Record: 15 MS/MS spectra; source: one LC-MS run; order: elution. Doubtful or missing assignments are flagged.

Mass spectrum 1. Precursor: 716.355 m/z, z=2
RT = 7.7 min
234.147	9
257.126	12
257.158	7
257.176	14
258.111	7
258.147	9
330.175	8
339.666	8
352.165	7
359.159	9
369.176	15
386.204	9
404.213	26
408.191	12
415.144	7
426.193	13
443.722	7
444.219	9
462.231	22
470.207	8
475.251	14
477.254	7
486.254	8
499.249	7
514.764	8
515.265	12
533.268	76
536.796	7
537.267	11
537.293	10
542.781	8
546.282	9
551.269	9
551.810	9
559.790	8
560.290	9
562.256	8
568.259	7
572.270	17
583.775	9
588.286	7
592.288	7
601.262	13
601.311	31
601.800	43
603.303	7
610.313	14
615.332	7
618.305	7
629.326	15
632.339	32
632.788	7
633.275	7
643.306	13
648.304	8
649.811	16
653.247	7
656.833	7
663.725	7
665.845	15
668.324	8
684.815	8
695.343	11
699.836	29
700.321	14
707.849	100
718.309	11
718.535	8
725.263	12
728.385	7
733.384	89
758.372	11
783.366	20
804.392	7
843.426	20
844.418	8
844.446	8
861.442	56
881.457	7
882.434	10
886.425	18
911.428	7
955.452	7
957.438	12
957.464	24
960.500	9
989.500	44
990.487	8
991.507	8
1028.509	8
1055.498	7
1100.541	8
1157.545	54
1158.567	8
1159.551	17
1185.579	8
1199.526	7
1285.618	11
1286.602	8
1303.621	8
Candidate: TEEIREQAAEQK (prob. 99%)
Mods: none | Calculated mass: 1430.7001 Da | Share of listed intensity explained: 26% | Neutral mass: 1430.695 Da
What each peak is: 707.849 = prec-NH3^2+, 1157.545 = b10, 601.311 = y10^2+, 404.213 = y3, 957.464 = b8, 886.425 = b7, 665.845 = y11^2+, 629.326 = b5, 475.251 = y4, 643.306 = b11^2+, 1285.618 = b11, 758.372 = b6, 386.204 = y3-H2O, 258.147 = y2-NH3, 546.282 = y5, 1028.509 = b9, 536.796 = y9^2+, 443.722 = b7^2+, 656.833 = y11-H2O^2+

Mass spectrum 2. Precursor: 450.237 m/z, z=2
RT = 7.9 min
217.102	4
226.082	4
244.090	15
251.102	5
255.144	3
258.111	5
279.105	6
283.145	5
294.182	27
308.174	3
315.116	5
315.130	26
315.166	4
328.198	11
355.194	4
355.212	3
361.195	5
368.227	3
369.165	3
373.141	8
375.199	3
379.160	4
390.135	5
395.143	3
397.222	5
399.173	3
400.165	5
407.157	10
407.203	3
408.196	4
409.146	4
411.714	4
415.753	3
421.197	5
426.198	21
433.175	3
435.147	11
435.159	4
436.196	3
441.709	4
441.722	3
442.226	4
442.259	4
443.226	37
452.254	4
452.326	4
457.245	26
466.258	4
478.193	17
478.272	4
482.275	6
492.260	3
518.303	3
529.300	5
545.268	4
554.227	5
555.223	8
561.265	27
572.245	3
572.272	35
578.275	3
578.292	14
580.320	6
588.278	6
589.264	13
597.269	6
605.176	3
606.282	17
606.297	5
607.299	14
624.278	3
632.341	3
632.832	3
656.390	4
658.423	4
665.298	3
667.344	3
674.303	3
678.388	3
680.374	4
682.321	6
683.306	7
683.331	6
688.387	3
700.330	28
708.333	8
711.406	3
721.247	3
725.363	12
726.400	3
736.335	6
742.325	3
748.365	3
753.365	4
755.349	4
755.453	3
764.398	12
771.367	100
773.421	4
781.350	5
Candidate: KAQDYFK (prob. 99%)
Mods: none | Calculated mass: 898.4549 Da | Share of listed intensity explained: 51% | Neutral mass: 898.459 Da
What each peak is: 771.367 = y6, 443.226 = b4, 572.272 = y4, 700.330 = y5, 294.182 = y2, 457.245 = y3, 315.130 = internal AQD, 426.198 = b4-NH3, 478.193 = internal AQDY, 606.282 = b5, 578.292 = a5, 589.264 = b5-NH3, 328.198 = b3, 407.157 = internal QDY, 683.306 = y5-NH3, 736.335 = b6-NH3, 682.321 = y5-H2O, 588.278 = b5-H2O, 554.227 = internal QDYF, 441.722 = prec-NH3^2+

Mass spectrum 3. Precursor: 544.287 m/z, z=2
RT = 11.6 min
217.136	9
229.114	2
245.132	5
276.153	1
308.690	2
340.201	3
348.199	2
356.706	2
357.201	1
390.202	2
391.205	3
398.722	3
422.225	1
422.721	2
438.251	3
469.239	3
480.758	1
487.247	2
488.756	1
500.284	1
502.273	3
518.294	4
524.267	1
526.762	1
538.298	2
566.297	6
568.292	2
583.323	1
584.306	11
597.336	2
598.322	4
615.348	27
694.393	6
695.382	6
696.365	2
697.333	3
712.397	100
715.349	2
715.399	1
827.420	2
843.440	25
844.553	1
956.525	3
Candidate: MLMPPKNEK (prob. 99%)
Mods: none | Calculated mass: 1086.5566 Da | Share of listed intensity explained: 78% | Neutral mass: 1086.559 Da
What each peak is: 712.397 = y6, 615.348 = y5, 843.440 = y7, 217.136 = a2, 566.297 = internal PPKNE, 694.393 = y6-H2O, 245.132 = b2, 518.294 = y4, 598.322 = y5-NH3, 340.201 = internal PKN, 469.239 = internal PKNE, 956.525 = y8, 597.336 = y5-H2O, 390.202 = y3, 356.706 = y6^2+, 422.225 = y7^2+, 500.284 = y4-H2O, 276.153 = y2

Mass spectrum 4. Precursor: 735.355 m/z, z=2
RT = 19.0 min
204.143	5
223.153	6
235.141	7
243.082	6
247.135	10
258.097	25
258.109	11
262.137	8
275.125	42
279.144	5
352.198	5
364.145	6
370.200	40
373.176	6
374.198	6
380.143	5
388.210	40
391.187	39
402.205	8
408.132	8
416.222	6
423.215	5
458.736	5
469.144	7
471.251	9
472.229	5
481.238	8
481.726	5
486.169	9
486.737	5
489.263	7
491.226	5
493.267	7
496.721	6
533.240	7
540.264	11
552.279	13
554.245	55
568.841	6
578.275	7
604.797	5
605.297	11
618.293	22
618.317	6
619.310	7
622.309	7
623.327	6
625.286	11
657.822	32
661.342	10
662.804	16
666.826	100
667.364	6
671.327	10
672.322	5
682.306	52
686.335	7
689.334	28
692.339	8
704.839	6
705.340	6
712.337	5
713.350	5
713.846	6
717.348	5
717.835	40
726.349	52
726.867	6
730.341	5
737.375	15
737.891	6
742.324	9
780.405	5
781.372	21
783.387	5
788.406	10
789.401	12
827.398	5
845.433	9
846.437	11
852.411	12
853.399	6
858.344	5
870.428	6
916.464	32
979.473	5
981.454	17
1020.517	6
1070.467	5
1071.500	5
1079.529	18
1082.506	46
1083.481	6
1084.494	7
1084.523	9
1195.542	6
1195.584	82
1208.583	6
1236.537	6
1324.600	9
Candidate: HHLTEAVGAYEDK (prob. 99%)
Mods: none | Calculated mass: 1468.6947 Da | Share of listed intensity explained: 64% | Neutral mass: 1468.695 Da
What each peak is: 666.826 = y12^2+, 1195.584 = y11, 554.245 = y4, 726.349 = prec-H2O^2+, 682.306 = y6, 1082.506 = y10, 275.125 = b2, 388.210 = b3, 370.200 = b3-H2O, 391.187 = y3, 657.822 = y12-H2O^2+, 916.464 = b9, 689.334 = b6, 618.293 = b5, 781.372 = y7, 1079.529 = b10, 981.454 = y9, 852.411 = y8, 625.286 = y5, 540.264 = b10^2+, 671.327 = b6-H2O, 788.406 = b7, 661.342 = a6, 247.135 = a2, 845.433 = b8, 471.251 = b4-H2O, 262.137 = y2, 481.238 = internal HLTE, 489.263 = b4, 533.240 = y10-NH3^2+, 1208.583 = b11, 373.176 = y3-H2O, 423.215 = b8^2+, 491.226 = y9^2+, 352.198 = internal HLT, 458.736 = b9^2+, 604.797 = b11^2+

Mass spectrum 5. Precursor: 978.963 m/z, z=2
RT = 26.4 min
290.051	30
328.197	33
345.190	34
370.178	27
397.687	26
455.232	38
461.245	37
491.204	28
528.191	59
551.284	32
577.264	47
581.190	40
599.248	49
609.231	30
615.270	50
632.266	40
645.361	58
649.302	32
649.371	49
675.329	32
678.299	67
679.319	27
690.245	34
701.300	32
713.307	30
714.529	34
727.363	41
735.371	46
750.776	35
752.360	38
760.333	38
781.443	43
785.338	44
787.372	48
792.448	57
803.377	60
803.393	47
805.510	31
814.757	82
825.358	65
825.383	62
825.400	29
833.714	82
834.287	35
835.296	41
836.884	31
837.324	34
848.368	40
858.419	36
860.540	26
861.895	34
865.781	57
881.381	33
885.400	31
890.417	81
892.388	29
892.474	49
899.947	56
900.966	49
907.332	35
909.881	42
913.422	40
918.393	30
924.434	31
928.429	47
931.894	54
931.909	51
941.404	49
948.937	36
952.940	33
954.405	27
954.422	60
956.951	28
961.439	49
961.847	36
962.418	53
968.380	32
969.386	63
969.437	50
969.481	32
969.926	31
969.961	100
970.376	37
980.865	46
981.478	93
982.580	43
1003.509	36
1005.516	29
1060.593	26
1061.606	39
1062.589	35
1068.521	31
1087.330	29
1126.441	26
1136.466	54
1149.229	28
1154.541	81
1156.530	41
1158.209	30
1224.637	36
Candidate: TKTETNQSIEFTGETDR (prob. 99%)
Mods: none | Calculated mass: 1955.9072 Da | Share of listed intensity explained: 16% | Neutral mass: 1955.911 Da
What each peak is: 969.961 = prec-H2O^2+, 890.417 = b8, 1154.541 = y10, 678.299 = y6, 825.383 = y7, 954.422 = y8, 577.264 = y5, 803.393 = b7, 928.429 = y16^2+, 1003.509 = b9, 675.329 = b6

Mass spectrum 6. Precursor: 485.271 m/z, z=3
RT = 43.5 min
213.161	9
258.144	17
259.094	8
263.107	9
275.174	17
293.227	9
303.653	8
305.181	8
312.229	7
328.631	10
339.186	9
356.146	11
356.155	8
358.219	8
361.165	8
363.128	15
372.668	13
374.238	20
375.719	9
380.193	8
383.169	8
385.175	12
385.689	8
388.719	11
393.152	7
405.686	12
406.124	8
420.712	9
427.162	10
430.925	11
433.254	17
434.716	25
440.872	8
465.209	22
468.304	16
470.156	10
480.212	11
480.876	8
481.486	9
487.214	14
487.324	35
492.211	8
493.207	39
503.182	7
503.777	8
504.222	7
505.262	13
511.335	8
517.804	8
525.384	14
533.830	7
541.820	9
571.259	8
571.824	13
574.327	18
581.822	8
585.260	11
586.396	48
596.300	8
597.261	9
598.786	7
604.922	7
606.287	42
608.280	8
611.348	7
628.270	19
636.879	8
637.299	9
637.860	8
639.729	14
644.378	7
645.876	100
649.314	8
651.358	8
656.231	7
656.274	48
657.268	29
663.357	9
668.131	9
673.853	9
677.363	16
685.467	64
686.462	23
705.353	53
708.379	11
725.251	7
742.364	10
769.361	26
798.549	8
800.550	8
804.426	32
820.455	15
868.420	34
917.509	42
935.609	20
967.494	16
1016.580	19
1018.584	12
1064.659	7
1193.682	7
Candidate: YPEEHLVVIVQK (prob. 99%)
Mods: none | Calculated mass: 1452.7977 Da | Share of listed intensity explained: 42% | Neutral mass: 1452.791 Da
What each peak is: 645.876 = y11^2+, 685.467 = y6, 586.396 = y5, 656.274 = b5, 606.287 = internal PEEHL, 493.207 = internal PEEH, 487.324 = y4, 868.420 = b7, 769.361 = b6, 434.716 = b7^2+, 374.238 = y3, 935.609 = y8, 258.144 = y2-NH3, 275.174 = y2, 967.494 = b8, 468.304 = y8^2+, 385.175 = b6^2+, 356.146 = internal PEE, 328.631 = b5^2+, 636.879 = y11-H2O^2+, 798.549 = y7, 380.193 = internal EHL, 1193.682 = y10, 312.229 = internal LVV, 1064.659 = y9

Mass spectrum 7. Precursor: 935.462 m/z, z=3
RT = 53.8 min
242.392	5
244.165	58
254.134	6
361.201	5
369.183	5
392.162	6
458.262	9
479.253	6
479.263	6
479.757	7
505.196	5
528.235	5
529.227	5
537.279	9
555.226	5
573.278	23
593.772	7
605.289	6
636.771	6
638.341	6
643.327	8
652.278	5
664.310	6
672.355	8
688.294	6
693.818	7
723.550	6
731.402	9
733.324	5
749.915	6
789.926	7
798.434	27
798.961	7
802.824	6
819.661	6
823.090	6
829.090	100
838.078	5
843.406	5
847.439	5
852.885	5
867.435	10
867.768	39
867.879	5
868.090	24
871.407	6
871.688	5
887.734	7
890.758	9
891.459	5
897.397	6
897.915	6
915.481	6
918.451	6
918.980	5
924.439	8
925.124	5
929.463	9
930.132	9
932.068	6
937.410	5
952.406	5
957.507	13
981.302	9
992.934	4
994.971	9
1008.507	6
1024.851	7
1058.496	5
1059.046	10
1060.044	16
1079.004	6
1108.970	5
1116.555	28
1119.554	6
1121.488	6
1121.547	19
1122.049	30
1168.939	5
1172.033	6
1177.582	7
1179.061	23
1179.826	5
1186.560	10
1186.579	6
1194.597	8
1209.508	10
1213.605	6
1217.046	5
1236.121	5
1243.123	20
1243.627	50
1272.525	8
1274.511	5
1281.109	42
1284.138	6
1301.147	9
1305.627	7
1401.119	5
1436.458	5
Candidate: GFDPGVDTYQEPPKDGTSLKVDVDPK (prob. 90%)
Mods: none | Calculated mass: 2803.3552 Da | Share of listed intensity explained: 43% | Neutral mass: 2803.364 Da
What each peak is: 829.090 = y23^3+, 244.165 = y2, 1243.627 = y23^2+ isotope, 1281.109 = b24^2+, 1116.555 = b21^2+, 798.434 = y15^2+, 573.278 = b6, 1243.123 = y23^2+, 1059.046 = y19^2+, 867.435 = y24^3+, 1209.508 = b11, 929.463 = prec-H2O^3+, 458.262 = y4, 1194.597 = y22^2+, 672.355 = y6, 789.926 = y15-NH3^2+, 749.915 = y14^2+, 1008.507 = y18^2+, 688.294 = b7, 952.406 = b9, 937.410 = b18-H2O^2+, 1058.496 = b20-NH3^2+

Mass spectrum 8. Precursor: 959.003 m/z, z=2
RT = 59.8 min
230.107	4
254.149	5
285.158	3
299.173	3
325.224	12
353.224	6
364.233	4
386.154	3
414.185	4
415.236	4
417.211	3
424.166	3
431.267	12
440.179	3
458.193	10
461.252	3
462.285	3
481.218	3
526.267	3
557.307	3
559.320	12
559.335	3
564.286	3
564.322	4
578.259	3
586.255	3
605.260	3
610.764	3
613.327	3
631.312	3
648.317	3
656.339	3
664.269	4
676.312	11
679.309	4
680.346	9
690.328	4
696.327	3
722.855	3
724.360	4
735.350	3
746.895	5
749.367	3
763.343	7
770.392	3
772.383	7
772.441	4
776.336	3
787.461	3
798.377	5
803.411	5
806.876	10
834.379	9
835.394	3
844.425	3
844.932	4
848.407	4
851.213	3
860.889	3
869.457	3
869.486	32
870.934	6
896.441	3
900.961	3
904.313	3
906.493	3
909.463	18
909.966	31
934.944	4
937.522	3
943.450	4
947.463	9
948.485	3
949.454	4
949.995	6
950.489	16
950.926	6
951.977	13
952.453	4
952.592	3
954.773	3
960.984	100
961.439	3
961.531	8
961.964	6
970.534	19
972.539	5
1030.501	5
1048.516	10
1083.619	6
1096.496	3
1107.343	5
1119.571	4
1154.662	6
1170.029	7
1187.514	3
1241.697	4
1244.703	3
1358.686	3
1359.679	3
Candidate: VPGVC(+57.02)YSALTPNVQGINK (prob. 99%)
Mods: carbamidomethylation on C5 | Calculated mass: 1915.9826 Da | Share of listed intensity explained: 41% | Neutral mass: 1915.991 Da
What each peak is: 869.486 = y8, 909.966 = y17^2+ isotope, 970.534 = y9, 909.463 = y17^2+, 950.489 = prec-NH3^2+, 431.267 = y4, 559.320 = y5, 325.224 = a4, 676.312 = b6, 1048.516 = b10, 834.379 = b8, 947.463 = b9, 763.343 = b7, 949.995 = prec-H2O^2+, 1154.662 = y11, 353.224 = b4, 1083.619 = y10, 1030.501 = b10-H2O, 254.149 = b3, 1241.697 = y12, 414.185 = internal PGVC(+57.02), 772.441 = y7, 285.158 = internal VQG, 648.317 = a6, 299.173 = internal QGI, 735.350 = a7, 1359.679 = b13 isotope, 1358.686 = b13, 900.961 = y17-NH3^2+

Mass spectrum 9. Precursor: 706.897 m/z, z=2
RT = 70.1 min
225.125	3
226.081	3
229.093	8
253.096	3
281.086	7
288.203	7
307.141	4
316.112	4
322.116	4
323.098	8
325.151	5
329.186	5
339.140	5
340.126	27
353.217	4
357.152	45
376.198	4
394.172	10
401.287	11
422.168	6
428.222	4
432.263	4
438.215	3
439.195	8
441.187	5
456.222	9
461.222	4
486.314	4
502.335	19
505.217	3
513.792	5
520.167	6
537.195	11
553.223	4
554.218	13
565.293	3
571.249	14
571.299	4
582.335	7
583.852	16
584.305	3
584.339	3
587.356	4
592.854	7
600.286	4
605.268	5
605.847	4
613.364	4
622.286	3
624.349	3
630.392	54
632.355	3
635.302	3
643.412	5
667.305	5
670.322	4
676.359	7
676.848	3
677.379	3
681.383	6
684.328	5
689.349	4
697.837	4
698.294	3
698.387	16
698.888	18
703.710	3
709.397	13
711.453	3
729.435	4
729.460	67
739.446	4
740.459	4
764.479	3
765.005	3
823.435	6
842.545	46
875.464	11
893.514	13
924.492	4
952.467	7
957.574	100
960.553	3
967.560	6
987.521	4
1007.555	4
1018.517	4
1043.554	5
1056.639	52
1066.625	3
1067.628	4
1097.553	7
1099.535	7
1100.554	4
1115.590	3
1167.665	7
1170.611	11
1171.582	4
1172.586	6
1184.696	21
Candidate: NNQVDIVQTLLR (prob. 99%)
Mods: none | Calculated mass: 1411.7783 Da | Share of listed intensity explained: 63% | Neutral mass: 1411.779 Da
What each peak is: 957.574 = y8, 729.460 = y6, 630.392 = y5, 1056.639 = y9, 842.545 = y7, 357.152 = b3, 340.126 = b3-NH3, 1184.696 = y10, 502.335 = y4, 698.888 = prec-NH3^2+ isotope, 583.852 = y10-H2O^2+, 698.387 = prec-NH3^2+, 571.249 = b5, 554.218 = b5-NH3, 401.287 = y3, 456.222 = b4, 439.195 = b4-NH3, 229.093 = b2, 1167.665 = y10-NH3, 592.854 = y10^2+, 288.203 = y2, 667.305 = b6-NH3, 684.328 = b6, 339.140 = b3-H2O, 613.364 = y5-NH3, 428.222 = a4, 711.453 = y6-H2O, 584.339 = y10-NH3^2+, 438.215 = b4-H2O

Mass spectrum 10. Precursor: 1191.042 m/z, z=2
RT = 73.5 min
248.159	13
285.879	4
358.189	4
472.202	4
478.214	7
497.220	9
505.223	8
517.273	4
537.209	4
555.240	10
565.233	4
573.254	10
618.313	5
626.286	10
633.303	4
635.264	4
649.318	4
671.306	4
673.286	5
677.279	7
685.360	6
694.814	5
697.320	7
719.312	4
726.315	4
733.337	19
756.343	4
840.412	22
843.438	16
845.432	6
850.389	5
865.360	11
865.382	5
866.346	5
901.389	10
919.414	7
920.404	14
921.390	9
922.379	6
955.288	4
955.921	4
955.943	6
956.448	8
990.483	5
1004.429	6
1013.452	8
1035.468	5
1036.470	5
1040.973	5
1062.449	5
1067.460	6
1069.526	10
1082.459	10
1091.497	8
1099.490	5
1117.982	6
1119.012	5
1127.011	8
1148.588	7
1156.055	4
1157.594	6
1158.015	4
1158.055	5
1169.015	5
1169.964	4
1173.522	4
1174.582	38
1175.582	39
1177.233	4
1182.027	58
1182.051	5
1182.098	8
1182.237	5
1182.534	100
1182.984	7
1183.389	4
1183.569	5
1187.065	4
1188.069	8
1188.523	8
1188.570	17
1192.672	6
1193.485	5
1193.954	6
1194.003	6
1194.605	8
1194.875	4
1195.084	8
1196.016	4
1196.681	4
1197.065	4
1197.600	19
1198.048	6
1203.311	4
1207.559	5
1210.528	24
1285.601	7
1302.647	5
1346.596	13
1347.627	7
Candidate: EQVDTYEGIYDEVSKFDDTK (prob. 98%)
Mods: none | Calculated mass: 2380.0594 Da | Share of listed intensity explained: 32% | Neutral mass: 2380.069 Da
What each peak is: 1182.534 = prec-NH3^2+, 1182.027 = prec-H2O^2+, 840.412 = y7, 1346.596 = y11, 248.159 = y2, 865.360 = b7, 573.254 = b5, 555.240 = b5-H2O, 478.214 = y4, 1067.460 = b18^2+, 1004.429 = y17-NH3^2+, 922.379 = b8, 1117.982 = b19^2+, 1036.470 = b9 isotope, 1183.569 = y10, 1035.468 = b9, 472.202 = b4

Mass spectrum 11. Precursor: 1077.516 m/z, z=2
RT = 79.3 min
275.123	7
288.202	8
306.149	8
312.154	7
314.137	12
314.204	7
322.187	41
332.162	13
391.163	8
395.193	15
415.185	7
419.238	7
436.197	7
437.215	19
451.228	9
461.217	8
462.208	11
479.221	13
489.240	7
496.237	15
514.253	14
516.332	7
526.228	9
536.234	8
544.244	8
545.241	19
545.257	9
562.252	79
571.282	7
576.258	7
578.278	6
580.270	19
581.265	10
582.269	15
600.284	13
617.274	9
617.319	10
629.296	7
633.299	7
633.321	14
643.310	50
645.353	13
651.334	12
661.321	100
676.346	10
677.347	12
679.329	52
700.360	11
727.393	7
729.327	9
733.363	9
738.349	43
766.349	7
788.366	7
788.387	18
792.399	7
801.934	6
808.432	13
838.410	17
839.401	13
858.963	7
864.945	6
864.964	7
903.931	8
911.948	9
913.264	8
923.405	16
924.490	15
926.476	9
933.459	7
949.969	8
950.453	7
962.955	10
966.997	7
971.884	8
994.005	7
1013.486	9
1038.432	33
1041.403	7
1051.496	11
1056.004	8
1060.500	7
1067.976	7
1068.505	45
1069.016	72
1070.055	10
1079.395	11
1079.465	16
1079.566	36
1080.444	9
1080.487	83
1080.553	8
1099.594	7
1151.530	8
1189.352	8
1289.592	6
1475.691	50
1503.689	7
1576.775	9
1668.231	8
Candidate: ETTFTVPNLLDGHEYDFR (prob. 99%)
Mods: none | Calculated mass: 2153.0065 Da | Share of listed intensity explained: 45% | Neutral mass: 2153.017 Da
What each peak is: 661.321 = b6-H2O, 562.252 = b5-H2O, 1069.016 = prec-NH3^2+, 679.329 = b6, 1475.691 = y12, 1068.505 = prec-H2O^2+, 738.349 = y12^2+, 322.187 = y2, 1038.432 = y8, 437.215 = y3, 580.270 = b5, 838.410 = y14^2+, 923.405 = y7, 582.269 = y4-H2O, 479.221 = b4, 600.284 = y4, 314.137 = b3-H2O, 651.334 = a6, 911.948 = y15^2+, 729.327 = y5, 1151.530 = y9, 576.258 = y9^2+

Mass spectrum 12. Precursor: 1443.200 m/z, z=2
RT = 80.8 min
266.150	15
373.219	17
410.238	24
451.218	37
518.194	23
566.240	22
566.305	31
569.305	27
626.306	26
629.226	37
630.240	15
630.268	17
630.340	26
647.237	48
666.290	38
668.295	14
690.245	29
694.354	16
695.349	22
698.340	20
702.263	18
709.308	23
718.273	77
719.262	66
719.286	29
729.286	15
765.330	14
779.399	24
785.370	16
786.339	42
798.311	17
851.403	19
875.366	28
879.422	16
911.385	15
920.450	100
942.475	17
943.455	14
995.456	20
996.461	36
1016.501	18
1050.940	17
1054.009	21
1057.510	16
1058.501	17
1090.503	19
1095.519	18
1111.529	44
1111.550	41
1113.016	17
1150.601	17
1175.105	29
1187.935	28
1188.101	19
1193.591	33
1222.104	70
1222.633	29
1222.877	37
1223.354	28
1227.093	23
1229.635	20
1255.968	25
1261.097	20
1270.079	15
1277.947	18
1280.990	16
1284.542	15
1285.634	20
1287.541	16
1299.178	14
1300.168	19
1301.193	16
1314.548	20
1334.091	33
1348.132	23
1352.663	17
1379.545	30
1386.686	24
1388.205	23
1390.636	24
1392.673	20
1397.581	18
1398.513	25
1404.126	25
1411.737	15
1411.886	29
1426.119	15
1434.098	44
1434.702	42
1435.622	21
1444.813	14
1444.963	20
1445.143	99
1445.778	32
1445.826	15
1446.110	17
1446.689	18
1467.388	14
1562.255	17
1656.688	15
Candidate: DVEVPPAASSATSFVEQLHPEAYSPTR (prob. 60%)
Neutral mass: 2884.385 Da
What each peak is: 920.450 = y8, 1222.104 = y23^2+, 1434.702 = prec-NH3^2+, 779.399 = b8, 1054.009 = y19^2+, 373.219 = y3, 1057.510 = y9, 694.354 = y6

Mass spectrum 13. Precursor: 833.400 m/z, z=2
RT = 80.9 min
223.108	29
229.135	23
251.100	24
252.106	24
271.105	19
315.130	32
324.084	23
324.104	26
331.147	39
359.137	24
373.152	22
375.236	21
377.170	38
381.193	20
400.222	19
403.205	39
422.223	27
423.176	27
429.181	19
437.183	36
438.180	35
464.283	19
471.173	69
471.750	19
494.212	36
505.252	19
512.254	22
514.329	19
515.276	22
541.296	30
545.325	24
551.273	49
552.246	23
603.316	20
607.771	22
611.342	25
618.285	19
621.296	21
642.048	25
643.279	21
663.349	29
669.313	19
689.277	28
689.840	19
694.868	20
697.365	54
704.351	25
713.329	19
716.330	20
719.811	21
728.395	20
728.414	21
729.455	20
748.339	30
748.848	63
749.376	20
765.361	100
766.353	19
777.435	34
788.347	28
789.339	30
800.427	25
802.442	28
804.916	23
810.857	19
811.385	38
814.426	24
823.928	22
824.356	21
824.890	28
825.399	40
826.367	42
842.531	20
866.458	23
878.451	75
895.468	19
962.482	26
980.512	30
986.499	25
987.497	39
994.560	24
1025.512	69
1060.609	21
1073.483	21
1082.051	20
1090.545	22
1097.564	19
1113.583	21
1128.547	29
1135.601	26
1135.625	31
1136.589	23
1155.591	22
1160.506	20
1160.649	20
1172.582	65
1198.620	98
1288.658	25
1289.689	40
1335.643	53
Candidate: GIC(+57.02)YFFIDVESSTK (prob. 99%)
Mods: carbamidomethylation on C3 | Calculated mass: 1664.7756 Da | Share of listed intensity explained: 24% | Neutral mass: 1664.785 Da
What each peak is: 765.361 = y7, 878.451 = y8, 471.173 = internal C(+57.02)YF, 1025.512 = y9, 1172.582 = y10, 1335.643 = y11, 551.273 = y5, 331.147 = b3, 437.183 = internal IC(+57.02)Y, 494.212 = b4, 748.339 = y12^2+, 824.890 = prec-NH3^2+, 788.347 = b6, 422.223 = y4

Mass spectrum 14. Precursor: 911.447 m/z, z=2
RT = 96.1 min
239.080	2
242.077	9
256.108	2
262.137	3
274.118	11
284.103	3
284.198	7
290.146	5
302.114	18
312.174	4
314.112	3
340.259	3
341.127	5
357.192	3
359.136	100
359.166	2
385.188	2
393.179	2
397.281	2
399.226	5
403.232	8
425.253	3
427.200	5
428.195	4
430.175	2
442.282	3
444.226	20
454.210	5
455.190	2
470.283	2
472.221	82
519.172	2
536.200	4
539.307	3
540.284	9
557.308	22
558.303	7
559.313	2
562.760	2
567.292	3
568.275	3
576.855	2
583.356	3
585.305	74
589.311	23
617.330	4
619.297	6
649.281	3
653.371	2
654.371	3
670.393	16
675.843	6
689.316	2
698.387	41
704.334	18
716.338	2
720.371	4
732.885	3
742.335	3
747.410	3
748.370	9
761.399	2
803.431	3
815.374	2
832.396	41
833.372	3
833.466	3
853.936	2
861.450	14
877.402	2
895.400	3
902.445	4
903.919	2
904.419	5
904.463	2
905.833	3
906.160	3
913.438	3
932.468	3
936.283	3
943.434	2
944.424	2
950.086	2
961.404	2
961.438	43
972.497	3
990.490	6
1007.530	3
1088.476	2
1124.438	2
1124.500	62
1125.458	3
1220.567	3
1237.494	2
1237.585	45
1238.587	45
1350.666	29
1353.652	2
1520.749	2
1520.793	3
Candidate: DWGLILYEQDWLDR (prob. 99%)
Mods: none | Calculated mass: 1820.8733 Da | Share of listed intensity explained: 81% | Neutral mass: 1820.879 Da
What each peak is: 359.136 = b3, 472.221 = b4, 585.305 = b5, 1124.500 = y8, 1238.587 = y9 isotope, 1237.585 = y9, 961.438 = y7, 698.387 = b6, 832.396 = y6, 1350.666 = y10, 589.311 = y4, 557.308 = a5, 444.226 = a4, 302.114 = b2, 704.334 = y5, 670.393 = a6, 861.450 = b7, 274.118 = a2, 403.232 = y3, 284.198 = internal GLI, 619.297 = y9^2+, 675.843 = y10^2+, 990.490 = b8, 290.146 = y2, 454.210 = b4-H2O, 341.127 = b3-H2O, 536.200 = internal YEQD, 902.445 = prec-H2O^2+, 1520.793 = y12, 567.292 = b5-H2O, 340.259 = internal LIL, 357.192 = internal WGL, 1220.567 = y9-NH3, 284.103 = b2-H2O, 562.760 = y8^2+, 815.374 = y6-NH3, 853.936 = y13^2+, 430.175 = internal QDW, 943.434 = y7-H2O, 397.281 = internal GLIL

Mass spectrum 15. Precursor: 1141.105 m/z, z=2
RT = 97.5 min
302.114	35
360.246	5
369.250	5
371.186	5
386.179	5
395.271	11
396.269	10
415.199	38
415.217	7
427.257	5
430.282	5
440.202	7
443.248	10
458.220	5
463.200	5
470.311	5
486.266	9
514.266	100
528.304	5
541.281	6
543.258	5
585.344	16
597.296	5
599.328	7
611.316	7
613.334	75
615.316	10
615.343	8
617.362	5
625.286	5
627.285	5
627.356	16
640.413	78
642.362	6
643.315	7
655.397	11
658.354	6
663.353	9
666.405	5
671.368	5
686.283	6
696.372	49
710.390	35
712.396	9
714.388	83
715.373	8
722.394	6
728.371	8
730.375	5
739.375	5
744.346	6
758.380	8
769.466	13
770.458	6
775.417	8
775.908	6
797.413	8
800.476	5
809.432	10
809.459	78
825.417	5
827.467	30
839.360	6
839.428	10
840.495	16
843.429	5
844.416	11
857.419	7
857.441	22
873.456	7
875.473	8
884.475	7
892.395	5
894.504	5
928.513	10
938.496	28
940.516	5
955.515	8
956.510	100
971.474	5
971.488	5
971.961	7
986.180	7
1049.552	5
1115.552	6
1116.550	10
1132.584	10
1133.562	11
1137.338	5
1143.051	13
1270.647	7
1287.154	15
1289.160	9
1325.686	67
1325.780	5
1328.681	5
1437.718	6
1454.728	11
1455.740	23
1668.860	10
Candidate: DWLVVTLEPIC(+57.02)DAEPIALAR (prob. 50%); DWLVVTLEPLC(+57.02)DAEPIALAR (prob. 50%)
Neutral mass: 2280.195 Da
What each peak is, taking the likeliest candidate: 956.510 = b8, 514.266 = b4, 714.388 = b6, 640.413 = y6, 809.459 = b7-H2O, 613.334 = b5, 1325.686 = y12, 696.372 = b6-H2O, 415.199 = b3, 302.114 = b2, 827.467 = b7, 938.496 = b8-H2O, 840.495 = y8, 585.344 = a5, 769.466 = y7, 1454.728 = y13, 1668.860 = y15, 928.513 = a8, 443.248 = internal VTLE, 1132.584 = prec-NH3^2+, 663.353 = y12^2+, 875.473 = y16-H2O^2+, 955.515 = y9, 775.417 = y14-H2O^2+, 884.475 = y16^2+, 1115.552 = y10, 686.283 = internal PIC(+57.02)DAE, 775.908 = y14-NH3^2+, 1437.718 = y13-NH3, 430.282 = y4, 369.250 = internal IALA

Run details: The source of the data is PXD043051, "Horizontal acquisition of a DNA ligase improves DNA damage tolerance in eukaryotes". The sample derives from Adineta vaga. Experimental condition: material: whole animal soluble protein extract. Protein cleavage by trypsin. The spectra were recorded on timsTOF Pro.